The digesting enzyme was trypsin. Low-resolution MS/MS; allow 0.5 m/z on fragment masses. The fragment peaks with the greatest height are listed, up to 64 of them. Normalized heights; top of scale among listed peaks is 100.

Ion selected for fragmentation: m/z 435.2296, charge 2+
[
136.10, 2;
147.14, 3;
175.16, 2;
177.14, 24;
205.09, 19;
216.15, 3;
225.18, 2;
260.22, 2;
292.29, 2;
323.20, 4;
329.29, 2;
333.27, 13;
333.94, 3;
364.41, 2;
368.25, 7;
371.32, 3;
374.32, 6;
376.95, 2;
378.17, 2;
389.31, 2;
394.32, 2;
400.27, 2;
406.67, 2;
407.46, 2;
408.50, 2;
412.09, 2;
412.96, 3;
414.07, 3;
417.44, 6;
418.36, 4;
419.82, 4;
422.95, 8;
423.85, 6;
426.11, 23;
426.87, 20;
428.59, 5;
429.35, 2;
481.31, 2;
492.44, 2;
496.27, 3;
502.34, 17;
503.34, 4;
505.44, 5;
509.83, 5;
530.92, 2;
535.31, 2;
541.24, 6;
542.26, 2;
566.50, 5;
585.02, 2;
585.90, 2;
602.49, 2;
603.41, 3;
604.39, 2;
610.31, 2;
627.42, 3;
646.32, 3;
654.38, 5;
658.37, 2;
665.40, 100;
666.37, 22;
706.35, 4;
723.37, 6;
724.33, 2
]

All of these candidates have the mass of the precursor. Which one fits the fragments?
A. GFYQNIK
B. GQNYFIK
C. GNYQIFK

Best fit: A

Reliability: high
Annotation:
* 147.14 = y1
* 374.32 = y3
* 502.34 = y4
* 665.40 = y5
* 333.27 = y5^2
* 205.09 = b2
* 368.25 = b3
* 496.27 = b4
* 723.37 = b6
* 706.35 = b6-17
* 177.14 = a2
* 426.11 = precursor-18^2
* 503.34 = y4 M+1
* 666.37 = y5 M+1
* 724.33 = b6 M+1